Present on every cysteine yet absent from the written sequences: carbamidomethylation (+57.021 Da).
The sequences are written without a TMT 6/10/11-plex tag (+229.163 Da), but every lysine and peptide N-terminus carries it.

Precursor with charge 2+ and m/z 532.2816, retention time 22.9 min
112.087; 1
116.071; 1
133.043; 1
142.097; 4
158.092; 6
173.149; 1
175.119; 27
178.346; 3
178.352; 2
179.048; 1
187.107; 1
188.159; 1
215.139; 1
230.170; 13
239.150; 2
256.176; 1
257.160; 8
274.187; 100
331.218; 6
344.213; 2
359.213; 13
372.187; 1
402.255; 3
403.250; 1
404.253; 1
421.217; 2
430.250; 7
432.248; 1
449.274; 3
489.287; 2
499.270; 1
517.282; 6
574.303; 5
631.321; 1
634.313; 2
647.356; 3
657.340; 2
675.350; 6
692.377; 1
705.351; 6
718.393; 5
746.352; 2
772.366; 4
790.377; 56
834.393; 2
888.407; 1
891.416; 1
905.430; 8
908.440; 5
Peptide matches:
#1 EASGTDVR | 0.99
Modified residues: only the fixed ones
Formula: C40[13C]4H75N12[15N]O17
Precursor mass error: -2.1 ppm
Intensity explained: 83%
Order taken from the database: none
Assignments: 175.119 is y1 | 274.187 is y2 | 634.313 is y6 | 705.351 is y7 | 359.213 is b1 | 430.250 is b2 | 517.282 is b3 | 574.303 is b4 | 675.350 is b5 | 790.377 is b6 | 158.092 is y1-NH3 | 256.176 is y2-H2O | 257.160 is y2-NH3 | 372.187 is y3-NH3 | 499.270 is b3-H2O | 657.340 is b5-H2O | 772.366 is b6-H2O | 331.218 is a1 | 402.255 is a2 | 489.287 is a3 | 647.356 is a5 | 112.087 is immonium R-NH3 | 230.170 is intact tag

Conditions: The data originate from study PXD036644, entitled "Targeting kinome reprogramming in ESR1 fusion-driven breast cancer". The study's record names Homo sapiens and Mus musculus. Sample details: material: patient-derived xenograft tumor; clinical group: ER-positive breast cancer; fraction: 04. Protein digestion was performed with trypsin. Acquired on LTQ Orbitrap with HCD.